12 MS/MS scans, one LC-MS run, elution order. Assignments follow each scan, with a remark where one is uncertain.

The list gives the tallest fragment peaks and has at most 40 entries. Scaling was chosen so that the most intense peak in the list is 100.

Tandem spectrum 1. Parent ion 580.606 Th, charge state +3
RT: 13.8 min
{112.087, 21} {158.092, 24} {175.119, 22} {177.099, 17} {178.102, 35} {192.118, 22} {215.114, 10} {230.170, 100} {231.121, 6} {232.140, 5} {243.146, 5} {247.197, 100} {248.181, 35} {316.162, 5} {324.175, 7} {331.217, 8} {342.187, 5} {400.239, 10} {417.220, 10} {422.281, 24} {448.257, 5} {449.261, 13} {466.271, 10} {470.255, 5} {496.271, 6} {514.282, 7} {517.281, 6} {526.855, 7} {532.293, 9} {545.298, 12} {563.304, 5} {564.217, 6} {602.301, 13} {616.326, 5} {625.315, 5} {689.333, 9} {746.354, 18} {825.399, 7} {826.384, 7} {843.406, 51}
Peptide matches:
1. [TMT6plex]-TS[Phospho]NERPGSGQGQGR [0.95]
Backbone bonds with an ion: 8 of 13 | Source protein: Smad nuclear-interacting protein 1 (SNIP1, Q8TAD8)
Peaks accounted for:
m/z 112.087: R-17 immonium
m/z 158.092: y1-17
m/z 175.119: y1
m/z 215.114: y2-17
m/z 230.170: whole tag
m/z 232.140: y2
m/z 331.217: b1
m/z 342.187: y3-18
m/z 400.239: b2-98
m/z 417.220: y4
m/z 514.282: b3-98
m/z 602.301: y6
m/z 689.333: y7
m/z 746.354: y8
m/z 825.399: y9-18
m/z 826.384: y9-17
m/z 843.406: y9

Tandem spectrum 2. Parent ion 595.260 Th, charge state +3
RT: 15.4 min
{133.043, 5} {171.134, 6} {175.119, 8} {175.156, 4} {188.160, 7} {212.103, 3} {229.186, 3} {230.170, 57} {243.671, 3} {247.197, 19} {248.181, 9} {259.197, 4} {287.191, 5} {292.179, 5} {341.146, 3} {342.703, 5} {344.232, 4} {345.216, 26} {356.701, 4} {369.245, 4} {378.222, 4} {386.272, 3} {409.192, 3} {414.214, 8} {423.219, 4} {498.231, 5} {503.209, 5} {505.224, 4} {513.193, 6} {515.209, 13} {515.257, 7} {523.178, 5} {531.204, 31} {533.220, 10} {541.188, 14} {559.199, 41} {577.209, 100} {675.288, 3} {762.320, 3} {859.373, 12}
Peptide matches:
1. [TMT6plex]-RQS[Phospho]EDPSC[Carbamidomethyl]PNER [0.90]
Backbone bonds with an ion: 6 of 11 | Source protein: Anoctamin-6 (ANO6, Q4KMQ2)
Peaks accounted for:
m/z 133.043: C(cam) immonium
m/z 175.119: y1
m/z 230.170: whole tag
m/z 292.179: b3-98^2
m/z 356.701: b4-98^2
m/z 386.272: b1
m/z 414.214: b5-98^2
m/z 498.231: y4-17
m/z 515.257: y4
m/z 675.288: y5
m/z 762.320: y6
m/z 859.373: y7

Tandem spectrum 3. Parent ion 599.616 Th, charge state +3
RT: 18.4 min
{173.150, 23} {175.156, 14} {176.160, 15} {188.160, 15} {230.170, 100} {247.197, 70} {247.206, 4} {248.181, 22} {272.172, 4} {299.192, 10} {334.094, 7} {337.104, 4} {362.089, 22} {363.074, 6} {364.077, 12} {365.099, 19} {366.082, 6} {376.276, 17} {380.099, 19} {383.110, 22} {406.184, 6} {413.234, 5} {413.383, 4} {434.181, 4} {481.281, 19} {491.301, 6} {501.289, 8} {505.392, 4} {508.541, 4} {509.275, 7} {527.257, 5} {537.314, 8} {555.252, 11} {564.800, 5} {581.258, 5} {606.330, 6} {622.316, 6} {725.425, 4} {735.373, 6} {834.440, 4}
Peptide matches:
1. [TMT6plex]-RSS[Phospho]RS[Phospho]VEDDK[TMT6plex] [0.35]
2. [TMT6plex]-RS[Phospho]SRS[Phospho]VEDDK[TMT6plex] [0.35]
3. [TMT6plex]-RS[Phospho]S[Phospho]RSVEDDK[TMT6plex] [0.20]
Source protein: Dual specificity protein kinase CLK3 (CLK3, P49761)
Peaks accounted for (best match):
m/z 230.170: whole tag
m/z 376.276: y1
m/z 491.301: y2
m/z 606.330: y3
m/z 735.373: y4
m/z 834.440: y5

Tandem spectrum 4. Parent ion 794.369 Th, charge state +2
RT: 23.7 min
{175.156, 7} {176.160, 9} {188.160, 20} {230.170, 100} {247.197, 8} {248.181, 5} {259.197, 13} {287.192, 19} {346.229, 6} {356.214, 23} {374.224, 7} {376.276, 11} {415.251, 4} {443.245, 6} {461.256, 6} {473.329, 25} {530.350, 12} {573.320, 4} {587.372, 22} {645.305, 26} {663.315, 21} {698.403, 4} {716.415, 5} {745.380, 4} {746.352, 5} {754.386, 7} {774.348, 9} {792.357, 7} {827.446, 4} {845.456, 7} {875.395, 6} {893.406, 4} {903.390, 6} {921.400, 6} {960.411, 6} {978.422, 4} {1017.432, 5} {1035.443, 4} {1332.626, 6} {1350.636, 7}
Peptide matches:
1. [TMT6plex]-GSSS[Phospho]DEEGGPK[TMT6plex] [0.90]
2. [TMT6plex]-GSS[Phospho]SDEEGGPK[TMT6plex] [0.05]
Backbone bonds with an ion: 9 of 10 | Source protein: A-kinase anchor protein 12 (AKAP12, Q02952)
Peaks accounted for (best match):
m/z 230.170: whole tag
m/z 259.197: a1
m/z 287.192: b1
m/z 346.229: a2
m/z 356.214: b2-18
m/z 374.224: b2
m/z 376.276: y1
m/z 443.245: b3-18
m/z 461.256: b3
m/z 473.329: y2
m/z 530.350: y3
m/z 587.372: y4
m/z 645.305: b5-98
m/z 698.403: y5-18
m/z 716.415: y5
m/z 745.380: p-98^2
m/z 774.348: b6-98
m/z 827.446: y6-18
m/z 845.456: y6
m/z 903.390: b7-98
m/z 960.411: b8-98
m/z 1017.432: b9-98

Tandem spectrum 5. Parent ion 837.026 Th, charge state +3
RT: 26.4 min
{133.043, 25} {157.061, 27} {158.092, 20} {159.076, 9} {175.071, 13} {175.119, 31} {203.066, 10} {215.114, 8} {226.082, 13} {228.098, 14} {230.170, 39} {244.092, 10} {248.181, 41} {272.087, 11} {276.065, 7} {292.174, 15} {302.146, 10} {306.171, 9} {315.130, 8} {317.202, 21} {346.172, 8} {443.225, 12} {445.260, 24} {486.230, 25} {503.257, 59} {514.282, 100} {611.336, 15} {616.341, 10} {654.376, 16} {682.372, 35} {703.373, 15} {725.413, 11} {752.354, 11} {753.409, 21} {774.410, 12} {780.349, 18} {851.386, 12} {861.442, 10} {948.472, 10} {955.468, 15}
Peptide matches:
1. [TMT6plex]-SQS[Phospho]PAASDC[Carbamidomethyl]SSSSSSASLPSSGR [0.99]
Backbone bonds with an ion: 11 of 22 | Source protein: BAG family molecular chaperone regulator 3 (BAG3, O95817)
Peaks accounted for:
m/z 133.043: C(cam) immonium
m/z 157.061: int SS-18
m/z 158.092: y1-17
m/z 159.076: int AS
m/z 175.071: int SS
m/z 175.119: y1
m/z 203.066: int SD
m/z 215.114: y2-17
m/z 230.170: whole tag
m/z 276.065: int DC[Carbamidomethyl]
m/z 302.146: y3-17
m/z 317.202: b1
m/z 445.260: b2
m/z 486.230: y5-17
m/z 503.257: y5
m/z 514.282: b3-98
m/z 611.336: b4-98
m/z 616.341: y6
m/z 682.372: b5-98
m/z 703.373: y7
m/z 752.354: a5
m/z 753.409: b6-98
m/z 774.410: y8
m/z 780.349: b5
m/z 851.386: b6
m/z 861.442: y9
m/z 948.472: y10
m/z 955.468: b8-98

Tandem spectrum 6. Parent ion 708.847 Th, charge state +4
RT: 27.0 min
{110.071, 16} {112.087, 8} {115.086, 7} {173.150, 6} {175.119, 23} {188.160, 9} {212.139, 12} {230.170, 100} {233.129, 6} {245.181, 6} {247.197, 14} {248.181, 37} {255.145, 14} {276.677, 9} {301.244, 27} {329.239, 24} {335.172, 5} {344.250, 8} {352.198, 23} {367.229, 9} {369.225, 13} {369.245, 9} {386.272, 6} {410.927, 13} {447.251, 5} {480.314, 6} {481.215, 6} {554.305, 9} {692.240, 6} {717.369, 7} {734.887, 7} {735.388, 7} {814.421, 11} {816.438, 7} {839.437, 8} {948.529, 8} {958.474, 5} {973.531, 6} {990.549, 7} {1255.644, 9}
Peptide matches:
1. [TMT6plex]-RPS[Phospho]GTGTGPEDGRPSLGSPYGQPPR [0.80]
2. [TMT6plex]-RPSGT[Phospho]GTGPEDGRPSLGSPYGQPPR [0.05]
Source protein: PDZ and LIM domain protein 4 (PDLIM4, P50479)
Peaks accounted for (best match):
m/z 112.087: R-17 immonium
m/z 175.119: y1
m/z 230.170: whole tag
m/z 255.145: y2-17
m/z 276.677: b3-98^2
m/z 352.198: y3-17
m/z 369.225: y3
m/z 386.272: b1
m/z 554.305: y5
m/z 717.369: y6
m/z 734.887: y14^2
m/z 735.388: y14^2 isotope
m/z 814.421: y7
m/z 958.474: y9
m/z 1255.644: y12

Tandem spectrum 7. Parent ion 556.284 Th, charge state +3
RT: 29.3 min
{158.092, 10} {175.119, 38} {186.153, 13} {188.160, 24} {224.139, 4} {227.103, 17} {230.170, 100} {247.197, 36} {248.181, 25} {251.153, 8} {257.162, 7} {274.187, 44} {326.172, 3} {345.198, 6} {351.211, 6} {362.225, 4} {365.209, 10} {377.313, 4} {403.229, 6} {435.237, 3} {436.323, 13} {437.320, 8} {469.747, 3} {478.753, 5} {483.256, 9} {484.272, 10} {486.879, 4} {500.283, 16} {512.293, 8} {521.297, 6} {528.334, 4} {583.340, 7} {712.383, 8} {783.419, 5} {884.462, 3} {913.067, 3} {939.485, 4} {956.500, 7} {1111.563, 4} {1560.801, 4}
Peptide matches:
1. [TMT6plex]-DRVEAS[Phospho]SLPEVR [0.85]
2. [TMT6plex]-DRVEASS[Phospho]LPEVR [0.15]
Backbone bonds with an ion: 7 of 11 | Source protein: La-related protein 7 (LARP7, Q4G0J3)
Peaks accounted for (best match):
m/z 158.092: y1-17
m/z 175.119: y1
m/z 230.170: whole tag
m/z 251.153: b2^2
m/z 257.162: y2-17
m/z 274.187: y2
m/z 326.172: int PEV
m/z 345.198: b1
m/z 365.209: b4^2
m/z 403.229: y3
m/z 435.237: b6-98^2
m/z 478.753: b7-98^2
m/z 483.256: y4-17
m/z 484.272: b2-17
m/z 500.283: y4
m/z 583.340: b3-17
m/z 712.383: b4-17
m/z 783.419: b5-17
m/z 956.500: b7-98

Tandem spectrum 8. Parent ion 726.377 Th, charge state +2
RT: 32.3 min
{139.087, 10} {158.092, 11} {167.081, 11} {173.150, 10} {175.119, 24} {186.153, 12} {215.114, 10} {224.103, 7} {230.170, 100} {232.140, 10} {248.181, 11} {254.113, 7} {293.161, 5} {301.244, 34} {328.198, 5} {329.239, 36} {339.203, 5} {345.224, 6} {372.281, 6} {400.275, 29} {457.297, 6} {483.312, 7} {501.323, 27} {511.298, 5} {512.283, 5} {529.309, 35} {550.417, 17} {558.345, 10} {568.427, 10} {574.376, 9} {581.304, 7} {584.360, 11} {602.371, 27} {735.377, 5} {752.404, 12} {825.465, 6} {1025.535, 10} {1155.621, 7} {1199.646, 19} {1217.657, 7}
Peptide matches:
1. [TMT6plex]-VATTPGS[Phospho]PSLGR [0.99]
Backbone bonds with an ion: 8 of 11 | Source protein: Tensin-1 (TNS1, Q9HBL0)
Peaks accounted for:
m/z 158.092: y1-17
m/z 175.119: y1
m/z 215.114: y2-17
m/z 230.170: whole tag
m/z 232.140: y2
m/z 301.244: a1
m/z 328.198: y3-17
m/z 329.239: b1
m/z 345.224: y3
m/z 372.281: a2
m/z 400.275: b2
m/z 483.312: b3-18
m/z 501.323: b3
m/z 511.298: y5-18
m/z 512.283: y5-17
m/z 529.309: y5
m/z 574.376: a4
m/z 584.360: b4-18
m/z 602.371: b4
m/z 752.404: y8-98
m/z 825.465: b7-98
m/z 1025.535: y11-98

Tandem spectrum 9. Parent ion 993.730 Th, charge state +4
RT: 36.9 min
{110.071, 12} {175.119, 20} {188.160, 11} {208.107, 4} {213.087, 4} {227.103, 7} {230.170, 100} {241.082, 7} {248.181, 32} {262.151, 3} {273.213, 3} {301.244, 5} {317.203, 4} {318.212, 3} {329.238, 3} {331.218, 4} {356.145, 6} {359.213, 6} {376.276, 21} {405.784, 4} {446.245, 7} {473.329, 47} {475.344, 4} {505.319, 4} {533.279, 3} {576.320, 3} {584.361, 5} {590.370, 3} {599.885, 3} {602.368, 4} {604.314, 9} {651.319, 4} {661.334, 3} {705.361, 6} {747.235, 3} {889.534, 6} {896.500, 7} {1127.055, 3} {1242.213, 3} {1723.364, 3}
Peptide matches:
1. [TMT6plex]-ESSATS[Phospho]SQRSS[Phospho]PYGTLK[TMT6plex]PEEM[Oxidation]SGPGLAEPK[TMT6plex] [0.15]
2. [TMT6plex]-ESSATSS[Phospho]QRSS[Phospho]PYGTLK[TMT6plex]PEEM[Oxidation]SGPGLAEPK[TMT6plex] [0.10]
3. [TMT6plex]-ESSATSSQRSS[Phospho]PYGTLK[TMT6plex]PEEM[Oxidation]S[Phospho]GPGLAEPK[TMT6plex] [0.10]
4. [TMT6plex]-ESSATSSQRS[Phospho]S[Phospho]PYGTLK[TMT6plex]PEEM[Oxidation]SGPGLAEPK[TMT6plex] [0.10]
Peaks accounted for (best match):
m/z 230.170: whole tag
m/z 331.218: a1
m/z 356.145: int PEE
m/z 359.213: b1
m/z 376.276: y1
m/z 446.245: b2
m/z 473.329: y2
m/z 533.279: b3
m/z 576.320: a4
m/z 584.361: y3-18
m/z 602.368: y3
m/z 604.314: b4
m/z 705.361: b5
m/z 889.534: int PYGTLK[TMT6plex]

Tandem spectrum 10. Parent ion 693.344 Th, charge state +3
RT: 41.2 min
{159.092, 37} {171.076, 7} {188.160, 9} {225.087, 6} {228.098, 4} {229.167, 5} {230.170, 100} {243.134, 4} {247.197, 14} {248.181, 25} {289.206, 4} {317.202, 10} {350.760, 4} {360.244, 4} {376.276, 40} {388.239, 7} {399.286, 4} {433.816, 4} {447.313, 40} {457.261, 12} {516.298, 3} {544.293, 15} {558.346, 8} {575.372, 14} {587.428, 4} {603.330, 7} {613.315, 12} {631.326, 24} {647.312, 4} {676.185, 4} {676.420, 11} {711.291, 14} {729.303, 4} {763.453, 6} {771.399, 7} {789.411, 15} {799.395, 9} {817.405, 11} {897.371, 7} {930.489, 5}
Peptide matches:
1. [TMT6plex]-SAS[Phospho]SSWLEGTSTQAK[TMT6plex] [0.85]
2. [TMT6plex]-SASS[Phospho]SWLEGTSTQAK[TMT6plex] [0.10]
Backbone bonds with an ion: 8 of 14 | Source protein: Protein phosphatase 1 regulatory subunit 12C (PPP1R12C, Q9BZL4)
Peaks accounted for (best match):
m/z 159.092: W immonium
m/z 230.170: whole tag
m/z 243.134: int LE
m/z 289.206: a1
m/z 317.202: b1
m/z 360.244: a2
m/z 376.276: y1
m/z 388.239: b2
m/z 447.313: y2
m/z 457.261: b3-98
m/z 544.293: b4-98
m/z 558.346: y3-17
m/z 575.372: y3
m/z 631.326: b5-98
m/z 676.420: y4
m/z 711.291: b5-18
m/z 729.303: b5
m/z 763.453: y5
m/z 817.405: b6-98
m/z 897.371: b6-18
m/z 930.489: b7-98

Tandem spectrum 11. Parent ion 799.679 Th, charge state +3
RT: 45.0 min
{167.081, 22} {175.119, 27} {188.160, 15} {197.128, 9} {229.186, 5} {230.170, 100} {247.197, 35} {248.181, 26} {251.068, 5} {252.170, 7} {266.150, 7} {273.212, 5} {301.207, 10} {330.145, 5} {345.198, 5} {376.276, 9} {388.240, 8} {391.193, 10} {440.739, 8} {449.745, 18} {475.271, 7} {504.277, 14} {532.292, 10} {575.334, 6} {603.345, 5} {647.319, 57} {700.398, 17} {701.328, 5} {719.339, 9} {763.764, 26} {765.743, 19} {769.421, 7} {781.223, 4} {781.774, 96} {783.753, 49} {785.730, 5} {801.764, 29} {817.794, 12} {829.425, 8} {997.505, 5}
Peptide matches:
1. [TMT6plex]-ASSGDIS[Phospho]PYDNNS[Phospho]PVLSER [0.90]
2. [TMT6plex]-ASSGDISPY[Phospho]DNNS[Phospho]PVLSER [0.05]
Backbone bonds with an ion: 10 of 18 | Source protein: Rho GTPase-activating protein 6 (ARHGAP6, O43182)
Peaks accounted for (best match):
m/z 175.119: y1
m/z 230.170: whole tag
m/z 273.212: a1
m/z 301.207: b1
m/z 388.240: b2
m/z 391.193: y3
m/z 475.271: b3
m/z 504.277: y4
m/z 532.292: b4
m/z 603.345: y5
m/z 647.319: b5
m/z 700.398: y6
m/z 769.421: y7-98
m/z 829.425: b7-98
m/z 997.505: y9-98

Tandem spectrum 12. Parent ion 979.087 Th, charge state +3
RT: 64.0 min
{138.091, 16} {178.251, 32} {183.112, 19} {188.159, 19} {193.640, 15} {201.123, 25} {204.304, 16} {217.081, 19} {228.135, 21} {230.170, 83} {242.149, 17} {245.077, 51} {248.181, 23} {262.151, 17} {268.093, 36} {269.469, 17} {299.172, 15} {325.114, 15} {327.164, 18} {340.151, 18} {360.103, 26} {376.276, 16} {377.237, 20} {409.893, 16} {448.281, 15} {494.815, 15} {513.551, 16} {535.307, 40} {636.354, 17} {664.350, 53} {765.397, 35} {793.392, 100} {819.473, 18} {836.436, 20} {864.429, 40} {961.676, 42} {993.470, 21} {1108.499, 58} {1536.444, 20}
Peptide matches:
1. [TMT6plex]-FGTEEAEDGTS[Phospho]DLDEDEDLQIQVA [0.50]
2. [TMT6plex]-FGTEEAEDGT[Phospho]SDLDEDEDLQIQVA [0.40]
Source protein: Coiled-coil domain-containing protein 102A (CCDC102A, Q96A19)
Peaks accounted for (best match):
m/z 230.170: whole tag
m/z 299.172: y3-18
m/z 360.103: int DED
m/z 377.237: b1
m/z 535.307: b3
m/z 636.354: a4
m/z 664.350: b4
m/z 765.397: a5
m/z 793.392: b5
m/z 836.436: a6
m/z 864.429: b6
m/z 993.470: b7
m/z 1108.499: b8

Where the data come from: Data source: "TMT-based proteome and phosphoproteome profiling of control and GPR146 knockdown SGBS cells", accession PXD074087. The sample was sourced from Homo sapiens. The study asks how the orphan receptor GPR146 shapes protein abundance and phosphorylation signalling in human SGBS preadipocytes. Control and GPR146 knockdown cells (three replicates each) were multiplexed with TMT6plex and analysed as total proteome input and as TiO2-enriched phosphopeptides, each fractionated by high-pH reversed phase. Conditions of this sample: strain: SGBS; material: preadipocyte cells; extract: TiO2-enriched phosphopeptides; multiplexed conditions: control and GPR146 knockdown, 3 replicates each. The protein sample was treated with trypsin for digestion. The fragmentation method was HCD, and the measurements were made on Orbitrap Fusion Lumos.